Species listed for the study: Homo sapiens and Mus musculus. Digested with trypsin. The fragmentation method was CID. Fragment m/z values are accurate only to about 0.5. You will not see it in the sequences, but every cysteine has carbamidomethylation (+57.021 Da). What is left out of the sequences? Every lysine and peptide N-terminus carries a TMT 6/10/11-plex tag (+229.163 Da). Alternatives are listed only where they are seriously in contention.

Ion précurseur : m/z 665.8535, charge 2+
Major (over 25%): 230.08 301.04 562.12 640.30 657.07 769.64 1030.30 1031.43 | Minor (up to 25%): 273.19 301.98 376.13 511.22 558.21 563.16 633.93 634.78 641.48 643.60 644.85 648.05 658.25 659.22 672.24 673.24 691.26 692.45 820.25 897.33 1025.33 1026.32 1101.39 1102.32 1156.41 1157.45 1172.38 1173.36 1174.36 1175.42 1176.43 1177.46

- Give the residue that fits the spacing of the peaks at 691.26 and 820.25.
  With a residue mass of 129.04, glutamate (E) matches the gap of 128.99.

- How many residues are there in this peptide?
  Its length is 9 residues.

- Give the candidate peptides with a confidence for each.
  APLEEQQMR
Confidence in the match: firm

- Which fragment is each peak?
  y4 at 562.12; y5 at 691.26; y6 at 820.25; y8 at 1030.30; b1 at 301.04; b3 at 511.22; b4 at 640.30; b6 at 897.33; b7 at 1025.33; b8 at 1156.41; y5-H2O at 673.24; a1 at 273.19; parent-H2O 2+ at 657.07; y4 isotope at 563.16; b4 isotope at 641.48; y5 isotope at 692.45; b7 isotope at 1026.32; y8 isotope at 1031.43; b8 isotope at 1157.45

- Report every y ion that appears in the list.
  y4, y5, y6 and y8.

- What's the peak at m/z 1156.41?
  m/z: 1156.41 | Ion: b8 | Description: the first 8 residues (APLEEQQM), charge 1+

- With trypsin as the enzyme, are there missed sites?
  Missed sites: 0.